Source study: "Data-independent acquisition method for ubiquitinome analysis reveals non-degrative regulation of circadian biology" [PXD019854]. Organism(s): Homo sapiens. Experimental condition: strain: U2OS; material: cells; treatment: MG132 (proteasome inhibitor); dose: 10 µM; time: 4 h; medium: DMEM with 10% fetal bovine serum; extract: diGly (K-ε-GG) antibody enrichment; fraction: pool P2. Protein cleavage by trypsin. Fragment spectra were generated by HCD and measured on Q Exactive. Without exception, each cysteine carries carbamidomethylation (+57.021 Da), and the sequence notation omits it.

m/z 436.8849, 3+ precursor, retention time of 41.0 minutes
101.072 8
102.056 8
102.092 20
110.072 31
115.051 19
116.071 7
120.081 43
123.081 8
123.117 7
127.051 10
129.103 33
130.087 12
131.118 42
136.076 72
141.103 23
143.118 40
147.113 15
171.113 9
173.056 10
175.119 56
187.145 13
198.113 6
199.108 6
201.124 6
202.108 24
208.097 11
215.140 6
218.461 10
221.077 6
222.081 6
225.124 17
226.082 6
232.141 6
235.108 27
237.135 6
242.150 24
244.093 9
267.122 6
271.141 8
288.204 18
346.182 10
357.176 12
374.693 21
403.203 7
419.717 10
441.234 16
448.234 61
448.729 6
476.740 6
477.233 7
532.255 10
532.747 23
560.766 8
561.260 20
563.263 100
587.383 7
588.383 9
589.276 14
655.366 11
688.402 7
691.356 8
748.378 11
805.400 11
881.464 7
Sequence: LQDFK[+114.0429]DCIR 0.99
Modifications: a diglycine remnant of ubiquitin on K5
Formula: C55H89N17O18S
Calculated monoisotopic mass: 1307.6292 Da
Backbone bonds with an ion: 7 of 8
Measured neutral mass: 1307.633 Da
Assignments: 101.07 = immonium Q, 120.08 = immonium F, 175.12 = y1, 225.12 = b2-17, 242.15 = b2, 288.20 = y2, 357.18 = b3, 403.20 = y5(2+), 448.23 = y3, 476.74 = y6(2+), 563.26 = y4, 589.28 = y8-18(2+), 805.40 = y5